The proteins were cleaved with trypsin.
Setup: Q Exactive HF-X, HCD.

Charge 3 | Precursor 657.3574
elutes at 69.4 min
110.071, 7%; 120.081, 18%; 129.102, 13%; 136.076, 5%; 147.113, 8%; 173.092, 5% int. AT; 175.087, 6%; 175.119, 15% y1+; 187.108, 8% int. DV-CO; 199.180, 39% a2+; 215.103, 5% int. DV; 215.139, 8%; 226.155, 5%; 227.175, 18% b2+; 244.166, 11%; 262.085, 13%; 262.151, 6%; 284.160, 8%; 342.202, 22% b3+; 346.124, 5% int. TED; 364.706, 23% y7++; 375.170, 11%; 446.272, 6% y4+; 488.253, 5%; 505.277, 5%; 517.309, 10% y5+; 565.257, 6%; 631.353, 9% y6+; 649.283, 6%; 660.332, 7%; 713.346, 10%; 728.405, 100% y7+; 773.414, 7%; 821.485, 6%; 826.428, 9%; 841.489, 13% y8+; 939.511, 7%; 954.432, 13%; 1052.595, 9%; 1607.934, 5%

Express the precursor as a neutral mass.
Computed: 1969.050 Da. Method: (m/z − 1.00728) × 3.

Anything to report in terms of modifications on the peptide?
Yes, as follows: a diglycine remnant of ubiquitin on K9.

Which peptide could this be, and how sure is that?
1. LLDVTEDTK[GG]IPNAATVR: 99%

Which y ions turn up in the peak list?
y1, y4, y5, y6, y7 and y8.